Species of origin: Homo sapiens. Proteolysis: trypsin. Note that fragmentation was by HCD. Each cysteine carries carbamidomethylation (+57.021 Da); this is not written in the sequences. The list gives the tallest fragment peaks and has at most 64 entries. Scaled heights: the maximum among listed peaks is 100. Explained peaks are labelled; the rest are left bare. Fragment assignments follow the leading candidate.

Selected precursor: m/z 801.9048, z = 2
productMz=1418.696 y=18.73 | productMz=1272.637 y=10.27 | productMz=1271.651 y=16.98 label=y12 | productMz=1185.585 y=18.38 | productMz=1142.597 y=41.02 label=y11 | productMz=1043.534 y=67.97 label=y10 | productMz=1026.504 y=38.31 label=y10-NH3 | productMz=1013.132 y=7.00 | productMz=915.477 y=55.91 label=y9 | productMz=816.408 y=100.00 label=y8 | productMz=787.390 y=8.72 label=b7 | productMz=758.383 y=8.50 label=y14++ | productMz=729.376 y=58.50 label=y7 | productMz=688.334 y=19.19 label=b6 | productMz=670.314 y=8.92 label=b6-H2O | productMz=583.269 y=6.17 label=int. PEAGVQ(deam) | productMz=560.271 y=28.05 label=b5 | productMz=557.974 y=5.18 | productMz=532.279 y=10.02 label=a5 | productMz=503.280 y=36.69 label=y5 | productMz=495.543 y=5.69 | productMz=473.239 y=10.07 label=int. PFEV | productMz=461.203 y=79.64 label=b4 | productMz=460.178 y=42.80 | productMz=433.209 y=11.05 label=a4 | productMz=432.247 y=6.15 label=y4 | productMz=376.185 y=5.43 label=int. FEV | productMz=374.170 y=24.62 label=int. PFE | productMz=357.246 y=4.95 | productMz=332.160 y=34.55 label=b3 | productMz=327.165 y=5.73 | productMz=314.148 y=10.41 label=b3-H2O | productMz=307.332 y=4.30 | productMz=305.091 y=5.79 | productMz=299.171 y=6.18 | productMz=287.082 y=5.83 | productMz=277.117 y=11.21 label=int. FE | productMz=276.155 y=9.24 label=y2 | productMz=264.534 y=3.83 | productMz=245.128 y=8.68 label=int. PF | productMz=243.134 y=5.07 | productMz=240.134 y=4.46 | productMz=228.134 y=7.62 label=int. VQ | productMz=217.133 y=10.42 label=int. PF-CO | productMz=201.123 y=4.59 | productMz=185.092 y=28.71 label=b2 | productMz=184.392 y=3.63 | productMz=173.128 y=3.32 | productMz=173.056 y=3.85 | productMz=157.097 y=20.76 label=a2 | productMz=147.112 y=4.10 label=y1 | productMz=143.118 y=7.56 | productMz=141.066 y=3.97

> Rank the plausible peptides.
SPFEVQVSPEAGVQ(deam)K
Certainty: 99%

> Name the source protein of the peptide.
Filamin-C (FLNC, Q14315), residues 559 to 573.

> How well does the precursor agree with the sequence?
By calculation the m/z is 801.9041, which means an error of +0.8 ppm.